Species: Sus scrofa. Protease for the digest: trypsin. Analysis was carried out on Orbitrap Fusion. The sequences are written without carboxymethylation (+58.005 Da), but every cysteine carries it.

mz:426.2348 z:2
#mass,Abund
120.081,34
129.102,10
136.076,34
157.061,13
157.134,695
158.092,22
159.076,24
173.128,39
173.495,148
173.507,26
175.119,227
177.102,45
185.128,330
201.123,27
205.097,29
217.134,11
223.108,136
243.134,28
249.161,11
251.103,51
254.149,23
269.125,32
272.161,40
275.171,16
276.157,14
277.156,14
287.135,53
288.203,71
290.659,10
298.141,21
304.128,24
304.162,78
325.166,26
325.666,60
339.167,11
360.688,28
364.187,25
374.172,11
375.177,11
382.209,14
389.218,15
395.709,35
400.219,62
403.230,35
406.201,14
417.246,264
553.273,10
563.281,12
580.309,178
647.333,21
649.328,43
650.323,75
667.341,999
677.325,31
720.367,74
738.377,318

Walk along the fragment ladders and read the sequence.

Precursor m/z 426.2348 at 2+ works out to 850.455 Da neutral mass.

With water plus a proton (19.018) as the starting point, the y ladder from the C-terminus reads:
y1 175.119: +156.101 = R
y2 304.162: +129.043 = E
y3 417.246: +113.084 = L/I
y4 580.309: +163.063 = Y
y5 667.341: +87.032 = S
y6 738.377: +71.036 = A
From the final y ion to the whole peptide (MH+): 113.09 = L/I

b ions in order from the N-terminus, measured from a proton (1.007):
b2 185.128: +184.121 = a gap, perhaps A + L/I
b3 272.161: +87.033 = S

LASYLER is the matched peptide, and its calculated mass is 850.455 Da. The masses do not tell L from I, so that choice is not read from the ladders.

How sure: 98%
Ions assigned:
- immonium Y, 136.076
- a2, 157.134
- y1-NH3, 158.092
- internal-AS, 159.076
- y1, 175.119
- b2, 185.128
- internal-SY-CO, 223.108
- internal-LE, 243.134
- internal-YL-CO, 249.161
- internal-SY, 251.103
- b3-H2O, 254.149
- b3, 272.161
- internal-YL, 277.156
- y2-NH3, 287.135
- y4 2+, 290.659
- y2, 304.162
- y5-H2O 2+, 325.166
- y6-H2O 2+, 360.688
- internal-SYL, 364.187
- y3-NH3, 400.219
- y3, 417.246
- y4-NH3, 563.281
- y4, 580.309
- y5-H2O, 649.328
- y5, 667.341
- y6-H2O, 720.367
- y6, 738.377